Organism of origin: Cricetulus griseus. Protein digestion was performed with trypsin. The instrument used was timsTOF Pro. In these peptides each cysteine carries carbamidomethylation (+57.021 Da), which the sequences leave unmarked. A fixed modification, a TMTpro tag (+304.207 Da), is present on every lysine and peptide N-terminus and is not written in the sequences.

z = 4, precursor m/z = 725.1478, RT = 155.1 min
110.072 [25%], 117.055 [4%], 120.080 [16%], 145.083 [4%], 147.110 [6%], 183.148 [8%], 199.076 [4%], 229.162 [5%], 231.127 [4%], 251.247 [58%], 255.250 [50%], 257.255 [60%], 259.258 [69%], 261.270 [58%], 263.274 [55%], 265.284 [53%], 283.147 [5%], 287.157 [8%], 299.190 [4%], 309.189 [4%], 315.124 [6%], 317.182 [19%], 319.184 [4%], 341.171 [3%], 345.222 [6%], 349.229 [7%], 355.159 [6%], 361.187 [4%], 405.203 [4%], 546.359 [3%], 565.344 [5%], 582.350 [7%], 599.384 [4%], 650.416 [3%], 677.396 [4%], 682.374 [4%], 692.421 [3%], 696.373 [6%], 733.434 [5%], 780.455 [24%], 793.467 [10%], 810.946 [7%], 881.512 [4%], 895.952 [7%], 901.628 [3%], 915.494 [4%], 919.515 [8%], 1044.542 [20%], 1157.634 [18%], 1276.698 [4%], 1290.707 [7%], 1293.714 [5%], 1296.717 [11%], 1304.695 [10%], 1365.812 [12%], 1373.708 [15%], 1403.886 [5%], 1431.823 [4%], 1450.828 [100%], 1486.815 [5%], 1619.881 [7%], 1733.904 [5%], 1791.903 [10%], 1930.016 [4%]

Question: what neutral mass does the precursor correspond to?
The neutral mass is 2896.562 Da, from (m/z − 1.00728) × 4.

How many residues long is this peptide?
Residues: 21.

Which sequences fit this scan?
GIAMHTELFSIDNGLLTPTMK (0.99)

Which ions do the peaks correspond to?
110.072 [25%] H immonium, 117.055 [4%] ?, 120.080 [16%] F immonium, 145.083 [4%] ?, 147.110 [6%] ?, 183.148 [8%] ?, 199.076 [4%] ?, 229.162 [5%] ?, 231.127 [4%] ?, 251.247 [58%] ?, 255.250 [50%] ?, 257.255 [60%] ?, 259.258 [69%] ?, 261.270 [58%] ?, 263.274 [55%] ?, 265.284 [53%] ?, 283.147 [5%] ?, 287.157 [8%] ?, 299.190 [4%] ?, 309.189 [4%] ?, 315.124 [6%] ?, 317.182 [19%] ?, 319.184 [4%] ?, 341.171 [3%] ?, 345.222 [6%] ?, 349.229 [7%] ?, 355.159 [6%] ?, 361.187 [4%] ?, 405.203 [4%] ?, 546.359 [3%] b3, 565.344 [5%] y2-NH3, 582.350 [7%] y2, 599.384 [4%] ?, 650.416 [3%] ?, 677.396 [4%] b4, 682.374 [4%] ?, 692.421 [3%] ?, 696.373 [6%] b10 2+, 733.434 [5%] ?, 780.455 [24%] y4, 793.467 [10%] ?, 810.946 [7%] ?, 881.512 [4%] y5, 895.952 [7%] b14 2+, 901.628 [3%] ?, 915.494 [4%] b6, 919.515 [8%] ?, 1044.542 [20%] b7, 1157.634 [18%] b8, 1276.698 [4%] a9, 1290.707 [7%] ?, 1293.714 [5%] ?, 1296.717 [11%] ?, 1304.695 [10%] b9, 1365.812 [12%] ?, 1373.708 [15%] b10-H2O, 1403.886 [5%] ?, 1431.823 [4%] ?, 1450.828 [100%] ?, 1486.815 [5%] b11-H2O, 1619.881 [7%] ?, 1733.904 [5%] b13, 1791.903 [10%] ?, 1930.016 [4%] ?

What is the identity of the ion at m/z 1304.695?
m/z 1304.695 is identified as b9, representing the first 9 residues (GIAMHTELF), charge 1+.

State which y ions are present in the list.
y2, y4 and y5.

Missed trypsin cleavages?
None.